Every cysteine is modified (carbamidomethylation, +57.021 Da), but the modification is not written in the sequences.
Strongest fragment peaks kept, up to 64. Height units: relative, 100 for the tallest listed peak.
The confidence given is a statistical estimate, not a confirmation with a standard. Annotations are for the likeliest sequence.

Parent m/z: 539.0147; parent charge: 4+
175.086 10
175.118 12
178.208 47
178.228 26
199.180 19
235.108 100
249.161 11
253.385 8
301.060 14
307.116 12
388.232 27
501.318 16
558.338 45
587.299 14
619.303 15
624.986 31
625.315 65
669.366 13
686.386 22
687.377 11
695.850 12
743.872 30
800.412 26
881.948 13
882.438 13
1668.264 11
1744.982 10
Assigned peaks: y1+ at 175.12 | y3+ at 388.23 | y4+ at 501.32 | y5+ at 558.34 | y6+ at 686.39 | y12++ at 743.87 | y13++ at 800.41 | y14++ at 881.95 | y6-NH3+ at 669.37 | a2+ at 235.11
Sequences that fit: {"DFQYIDRDGK[+114.0429]DQGINVR": 0.99}
Formula: C91H141N29O32
Monoisotopic mass: 2152.0297 Da
Bonds covered: 8 of 16
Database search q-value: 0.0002
Precursor neutral mass: 2152.030 Da
Residues whose order the peaks leave open: D1-Q3, D6-D11, N15-V16

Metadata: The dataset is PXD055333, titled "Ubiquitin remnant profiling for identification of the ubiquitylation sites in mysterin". Species of origin: Homo sapiens. Conditions of this sample: strain: HEK293T; material: cells; extract: K-ε-GG ubiquitin remnant peptide enrichment. Proteolysis was carried out with trypsin. Peptides were fragmented with HCD and the spectra were recorded on Orbitrap Fusion Lumos.